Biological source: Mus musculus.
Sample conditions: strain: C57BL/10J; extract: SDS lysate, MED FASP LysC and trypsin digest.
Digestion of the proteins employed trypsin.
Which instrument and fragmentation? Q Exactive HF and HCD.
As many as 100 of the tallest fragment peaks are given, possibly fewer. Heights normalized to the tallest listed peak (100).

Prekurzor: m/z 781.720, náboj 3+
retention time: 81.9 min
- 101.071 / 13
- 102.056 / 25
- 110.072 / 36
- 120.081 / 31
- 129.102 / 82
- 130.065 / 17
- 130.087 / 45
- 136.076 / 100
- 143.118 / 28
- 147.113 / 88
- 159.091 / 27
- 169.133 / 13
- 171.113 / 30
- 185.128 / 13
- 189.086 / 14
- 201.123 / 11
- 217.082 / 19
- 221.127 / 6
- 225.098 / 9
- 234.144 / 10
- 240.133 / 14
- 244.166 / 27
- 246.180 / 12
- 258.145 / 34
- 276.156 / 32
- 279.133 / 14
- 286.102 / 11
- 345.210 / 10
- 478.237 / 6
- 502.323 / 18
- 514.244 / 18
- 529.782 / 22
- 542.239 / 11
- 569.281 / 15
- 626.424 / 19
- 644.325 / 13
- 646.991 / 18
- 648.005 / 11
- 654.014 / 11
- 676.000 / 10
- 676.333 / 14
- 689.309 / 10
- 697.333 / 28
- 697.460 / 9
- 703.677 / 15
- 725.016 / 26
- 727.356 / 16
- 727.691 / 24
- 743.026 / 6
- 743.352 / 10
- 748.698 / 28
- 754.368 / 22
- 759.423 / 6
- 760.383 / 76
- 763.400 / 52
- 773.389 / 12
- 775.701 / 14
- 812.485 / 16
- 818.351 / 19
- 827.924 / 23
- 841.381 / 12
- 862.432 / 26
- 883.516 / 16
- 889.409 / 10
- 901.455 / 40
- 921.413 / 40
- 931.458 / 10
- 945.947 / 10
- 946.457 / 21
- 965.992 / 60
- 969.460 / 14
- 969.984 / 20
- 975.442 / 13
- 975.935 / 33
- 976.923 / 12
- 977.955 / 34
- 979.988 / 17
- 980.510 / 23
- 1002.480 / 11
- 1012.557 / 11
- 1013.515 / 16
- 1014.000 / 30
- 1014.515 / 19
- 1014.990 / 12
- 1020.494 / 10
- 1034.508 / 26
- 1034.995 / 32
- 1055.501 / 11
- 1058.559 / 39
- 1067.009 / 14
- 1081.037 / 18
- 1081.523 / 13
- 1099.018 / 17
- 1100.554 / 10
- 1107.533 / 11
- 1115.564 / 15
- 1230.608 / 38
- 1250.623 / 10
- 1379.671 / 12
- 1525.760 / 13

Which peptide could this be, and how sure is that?
VAM[+15.9949]SHFEPSEYIRYDLLEK
Match confidence: secure

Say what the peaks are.
* 102.056 = Imm-E
* 110.072 = Imm-H
* 120.081 = Imm-F
* 129.102 = y1-H2O
* 130.087 = y1-NH3
* 136.076 = Imm-Y
* 143.118 = a2
* 147.113 = y1
* 171.113 = b2
* 258.145 = y2-H2O
* 276.156 = y2
* 502.323 = y4
* 514.244 = a5
* 542.239 = b5
* 676.000 = y16+++
* 676.333 = y16+++ 13C
* 689.309 = b6
* 725.016 = y17+++
* 748.698 = y18+++
* 760.383 = precursor-CH4SO+++
* 763.400 = y12++
* 818.351 = b7
* 827.924 = y13++
* 901.455 = y14++
* 921.413 = b15++
* 969.984 = y15++
* 977.955 = b16++
* 1099.018 = b18++